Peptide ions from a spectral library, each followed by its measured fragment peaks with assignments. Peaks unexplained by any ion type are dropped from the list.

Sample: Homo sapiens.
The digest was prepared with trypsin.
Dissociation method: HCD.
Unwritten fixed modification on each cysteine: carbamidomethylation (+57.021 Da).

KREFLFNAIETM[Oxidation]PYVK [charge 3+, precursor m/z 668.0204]
120.08 76 imm(F)
129.10 14 y1-H2O
130.09 9 y1-NH3
136.07 9 imm(Y)
147.11 21 y1
246.18 8 y2
411.24 11 b6++
459.75 17 b7-NH3++
468.26 21 b7++
494.78 6 b8-H2O++
495.27 14 b8-NH3++
503.77 55 b8++
506.29 40 y4
653.34 16 y5
674.41 14 b5
739.88 6 b12-H2O++
754.38 34 y6
819.42 30 y7-CH4SO
883.42 100 y7
996.50 38 y8
1006.54 44 b8
How sure: very high, 99%